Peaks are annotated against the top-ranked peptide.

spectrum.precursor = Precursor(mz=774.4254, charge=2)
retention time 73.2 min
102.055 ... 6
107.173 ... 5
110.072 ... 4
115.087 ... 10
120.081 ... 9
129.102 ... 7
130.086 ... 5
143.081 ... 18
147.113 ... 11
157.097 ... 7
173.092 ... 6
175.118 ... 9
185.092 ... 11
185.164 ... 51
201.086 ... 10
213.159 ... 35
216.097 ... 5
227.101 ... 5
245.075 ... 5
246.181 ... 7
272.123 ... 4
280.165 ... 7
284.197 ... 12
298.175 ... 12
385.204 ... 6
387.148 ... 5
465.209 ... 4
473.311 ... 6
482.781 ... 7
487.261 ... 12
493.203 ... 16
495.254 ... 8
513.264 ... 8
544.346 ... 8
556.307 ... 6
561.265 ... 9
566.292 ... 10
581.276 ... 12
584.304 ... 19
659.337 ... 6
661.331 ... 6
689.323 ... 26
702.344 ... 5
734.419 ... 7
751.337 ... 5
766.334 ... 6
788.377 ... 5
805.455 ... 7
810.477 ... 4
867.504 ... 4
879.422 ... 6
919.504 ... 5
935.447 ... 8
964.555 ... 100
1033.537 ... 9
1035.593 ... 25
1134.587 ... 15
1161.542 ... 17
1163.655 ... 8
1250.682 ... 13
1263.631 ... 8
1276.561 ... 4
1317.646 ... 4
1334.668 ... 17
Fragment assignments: 157.097 is a2; 175.118 is y1; 185.092 is b2; 280.165 is b3-18; 284.197 is int. LLG; 298.175 is b3; 385.204 is b4; 482.781 is y10^2+; 487.261 is y5; 495.254 is b5-18; 513.264 is b5; 556.307 is a6; 566.292 is b6-18; 584.304 is b6; 810.477 is y8; 867.504 is y9; 964.555 is y10; 1035.593 is y11; 1163.655 is y12; 1250.682 is y13
Candidates, best first: {"SPLSQAPGPLLGPTGR": "90%"}
Mods: none; Formula: C68H114N20O21; Mass error: -6.8 ppm; Matched intensity: 40%; Neutral mass: 1546.836 Da

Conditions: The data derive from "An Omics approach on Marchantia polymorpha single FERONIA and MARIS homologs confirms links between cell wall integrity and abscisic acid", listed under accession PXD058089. Species sampled: Marchantia polymorpha. Experimental condition: run type: fraction series; material: thallus with rhizoids; pooled conditions: Tak-1, Tak-2, Mpfer-1, Mpmri-1; extract: strong cation exchange fractionation; fraction: SCX fraction 7. Protein digestion was performed with trypsin. The instrument was Q Exactive Plus, and the fragmentation method was HCD.